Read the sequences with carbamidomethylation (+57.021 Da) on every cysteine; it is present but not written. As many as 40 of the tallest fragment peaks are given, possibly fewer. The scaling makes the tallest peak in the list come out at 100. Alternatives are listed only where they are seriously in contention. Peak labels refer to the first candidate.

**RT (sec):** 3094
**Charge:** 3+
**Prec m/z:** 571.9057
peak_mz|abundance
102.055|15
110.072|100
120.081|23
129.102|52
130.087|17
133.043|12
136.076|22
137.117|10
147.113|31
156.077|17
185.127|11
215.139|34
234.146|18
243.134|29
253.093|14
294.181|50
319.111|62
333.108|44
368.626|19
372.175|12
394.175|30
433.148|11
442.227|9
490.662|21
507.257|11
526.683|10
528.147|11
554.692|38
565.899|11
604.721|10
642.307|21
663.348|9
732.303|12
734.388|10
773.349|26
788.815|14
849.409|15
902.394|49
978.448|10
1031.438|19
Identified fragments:
- y1+ +K, 147.11
- y2+ +S, 234.15
- y3+ +C, 394.18
- y4+ +I, 507.26
- y6+ +GV, 663.35
- y7+ +A, 734.39
- y8+ +D, 849.41
- y9+ +E, 978.45
- y14++, 788.82
- b2+ +HN[Deamidated], 253.09
- b4+ +CD, 528.15
- b5++ +H, 333.11
- b6++ +A, 368.63
- b7++ +E, 433.15
- b8++ +D, 490.66
- b10++ +AG, 554.69
- y1-H2O+, 129.10
- y1-NH3+, 130.09
- parent-H2O+++, 565.90
- imm. E, 102.06
- imm. H, 110.07
- imm. C(cam), 133.04
Peptide call: HN[Deamidated]CDHAEDAGVICSK
How sure: very strong
Lower-ranked matches: n/a
Modifications: deamidation on N2
Chemical formula: C67H104N22O27S2
Mass error: +4.1 ppm
Backbone bonds with an ion: 13 of 14
Organism: Homo sapiens
Residues whose order the peaks leave open: C3-D4

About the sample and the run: The analysed material came from Homo sapiens. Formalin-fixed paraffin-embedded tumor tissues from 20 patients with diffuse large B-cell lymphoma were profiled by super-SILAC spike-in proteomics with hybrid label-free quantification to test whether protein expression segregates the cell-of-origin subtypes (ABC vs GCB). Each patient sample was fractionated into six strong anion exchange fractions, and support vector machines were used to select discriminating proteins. Protease: trypsin. Peptide fragmentation: HCD.